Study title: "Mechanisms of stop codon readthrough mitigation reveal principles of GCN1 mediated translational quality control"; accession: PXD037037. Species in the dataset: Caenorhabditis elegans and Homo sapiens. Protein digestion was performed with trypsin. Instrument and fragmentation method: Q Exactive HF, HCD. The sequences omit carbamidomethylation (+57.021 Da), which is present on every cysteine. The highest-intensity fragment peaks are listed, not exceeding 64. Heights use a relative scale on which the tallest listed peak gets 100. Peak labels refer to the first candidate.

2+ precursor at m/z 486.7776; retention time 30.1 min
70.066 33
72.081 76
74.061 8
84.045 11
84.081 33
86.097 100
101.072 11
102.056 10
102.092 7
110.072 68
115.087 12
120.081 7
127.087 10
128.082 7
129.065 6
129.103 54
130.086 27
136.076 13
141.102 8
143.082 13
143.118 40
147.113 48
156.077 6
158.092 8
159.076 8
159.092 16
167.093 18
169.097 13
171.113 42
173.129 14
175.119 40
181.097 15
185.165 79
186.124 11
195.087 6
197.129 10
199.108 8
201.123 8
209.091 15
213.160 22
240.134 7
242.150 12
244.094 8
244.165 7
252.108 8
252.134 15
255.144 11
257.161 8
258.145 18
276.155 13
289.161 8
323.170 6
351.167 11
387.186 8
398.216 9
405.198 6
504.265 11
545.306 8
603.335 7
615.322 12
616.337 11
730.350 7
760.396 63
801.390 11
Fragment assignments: 175.119 y1+ +R; 545.306 y5+; 616.337 y6+ +A; 760.396 y8+ +GS; 213.160 b2+ +LV; 158.092 y1-NH3+; 255.144 y2-NH3+; 185.165 a2+; 70.066 imm P; 72.081 imm V; 74.061 imm T; 86.097 imm L/I
Peptide candidates:
- LVGSATTAPR (0.90)
Mods: none
Elemental formula: C41H73N13O14
Bonds covered: 4 of 9
Organism: Caenorhabditis elegans
Residues the ladder does not order: L1-V2, G3-S4, T6-P9